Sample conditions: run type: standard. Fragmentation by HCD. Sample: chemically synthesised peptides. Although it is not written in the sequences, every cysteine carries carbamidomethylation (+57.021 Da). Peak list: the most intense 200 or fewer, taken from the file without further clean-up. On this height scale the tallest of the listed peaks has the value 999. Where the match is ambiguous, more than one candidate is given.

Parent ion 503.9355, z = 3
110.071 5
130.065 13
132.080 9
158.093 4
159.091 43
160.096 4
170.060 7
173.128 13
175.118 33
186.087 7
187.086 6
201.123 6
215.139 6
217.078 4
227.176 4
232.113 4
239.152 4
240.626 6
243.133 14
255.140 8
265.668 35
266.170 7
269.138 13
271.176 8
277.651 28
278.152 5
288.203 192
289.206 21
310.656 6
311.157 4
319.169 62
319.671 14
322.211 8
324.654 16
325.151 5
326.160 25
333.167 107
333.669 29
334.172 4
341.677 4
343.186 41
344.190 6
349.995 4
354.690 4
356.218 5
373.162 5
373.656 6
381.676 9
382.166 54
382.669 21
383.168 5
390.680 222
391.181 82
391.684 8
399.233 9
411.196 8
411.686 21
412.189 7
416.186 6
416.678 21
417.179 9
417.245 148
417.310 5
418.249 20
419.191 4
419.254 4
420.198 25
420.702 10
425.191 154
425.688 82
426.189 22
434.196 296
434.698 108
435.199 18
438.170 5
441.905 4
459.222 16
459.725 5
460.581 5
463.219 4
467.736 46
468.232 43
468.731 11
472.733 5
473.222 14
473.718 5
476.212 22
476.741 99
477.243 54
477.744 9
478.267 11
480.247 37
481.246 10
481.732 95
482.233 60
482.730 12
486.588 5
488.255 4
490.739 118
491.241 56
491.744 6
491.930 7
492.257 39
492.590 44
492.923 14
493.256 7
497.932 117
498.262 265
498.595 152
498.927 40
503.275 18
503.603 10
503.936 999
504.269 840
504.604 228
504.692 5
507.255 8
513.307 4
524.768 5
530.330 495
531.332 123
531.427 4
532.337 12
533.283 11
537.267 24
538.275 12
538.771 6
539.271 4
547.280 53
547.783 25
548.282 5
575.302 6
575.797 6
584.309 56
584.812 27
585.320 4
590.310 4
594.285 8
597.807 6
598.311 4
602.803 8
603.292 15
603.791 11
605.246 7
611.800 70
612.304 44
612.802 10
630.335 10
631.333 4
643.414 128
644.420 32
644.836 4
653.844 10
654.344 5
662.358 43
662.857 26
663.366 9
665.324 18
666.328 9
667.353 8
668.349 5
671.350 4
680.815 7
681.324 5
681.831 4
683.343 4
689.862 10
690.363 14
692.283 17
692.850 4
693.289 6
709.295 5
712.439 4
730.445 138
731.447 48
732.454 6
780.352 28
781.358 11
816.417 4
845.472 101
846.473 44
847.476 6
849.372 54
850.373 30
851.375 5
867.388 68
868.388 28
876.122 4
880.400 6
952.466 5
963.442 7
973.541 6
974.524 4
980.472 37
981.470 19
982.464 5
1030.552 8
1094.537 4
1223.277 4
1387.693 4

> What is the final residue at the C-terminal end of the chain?
R = arginine.

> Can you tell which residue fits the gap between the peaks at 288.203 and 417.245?
The observed gap, 129.042, agrees with the residue mass of glutamate (E), 129.043.

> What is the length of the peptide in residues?
Residue count: 12.

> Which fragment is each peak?
y1 +R 175.118, y2 +I 288.203, y3 +E 417.245, y4 +L 530.330, y4^2 265.668, y5 +I 643.414, y5^2 322.211, y6 +S 730.445, y7 +D 845.472, y9 +GQ 1030.552, y9^3 344.190, y10^2 +H 584.309, y11^2 +R 662.358, b2 +WR 343.186, b3 +H 480.247, b3^2 240.626, b4 +G 537.267, b4^2 269.138, b5 +Q 665.324, b5^2 333.167, b6 +D 780.352, b6^2 390.680, b7 +S 867.388, b7^2 434.196, b8 +I 980.472, b8^2 490.739, b9^2 +L 547.280, b10^2 +E 611.800, b11^2 +I 668.349, y1-NH3 158.093, y2-NH3 271.176, y3-H2O 399.233, y4-NH3 513.307, y6-H2O 712.439, y8-H2O^2 478.267, y10-H2O^2 575.302, y11-NH3^2 653.844, b2-NH3 326.160, b3-NH3 463.219, b3-NH3^2 232.113, b5-NH3^2 324.654, b6-H2O^2 381.676, b6-NH3^2 382.166, b7-H2O 849.372, b7-H2O^2 425.191, b8-NH3 963.442, b8-H2O^2 481.732, b10-NH3^2 603.292, parent-H2O^3 497.932, parent-NH3^3 498.262, parent^3 503.936, internal SI-CO 173.128, internal GQ 186.087, internal SI 201.123, internal LE-CO 215.139, internal IL 227.176, internal LE 243.133, internal ILE 356.218, internal HGQD 438.170, Imm-H 110.071, Imm-W 159.091, Imm-W+i 160.096, y4^2+i 266.170, y2+i 289.206, b5^2+i 333.669, b5^2+2i 334.172, b6-NH3^2+i 382.669, b6-NH3^2+2i 383.168, b6^2+i 391.181, b6^2+2i 391.684, y3+i 418.249, y3+2i 419.254, b7^2+i 434.698, b7^2+2i 435.199, b3+i 481.246, b8-H2O^2+i 482.233, b8-H2O^2+2i 482.730, b8^2+i 491.241, b8^2+2i 491.744, parent-NH3^3+i 498.595, parent-NH3^3+2i 498.927, parent^3+i 504.269, parent^3+2i 504.604, y4+i 531.332, y4+2i 532.337, b4+i 538.275, b9^2+i 547.783, b9^2+2i 548.282, y10^2+i 584.812, b10-NH3^2+i 603.791, b10^2+i 612.304, b10^2+2i 612.802, y5+i 644.420, y11-NH3^2+i 654.344, y11^2+i 662.857, b5+i 666.328, y6+i 731.447, y6+2i 732.454, b6+i 781.358, y7+i 846.473, y7+2i 847.476, b7-H2O+i 850.373, b7-H2O+2i 851.375, b7+i 868.388, b8+i 981.470, b8+2i 982.464

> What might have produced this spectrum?
WRHGQDSILEIR
Confidence in the match: 99%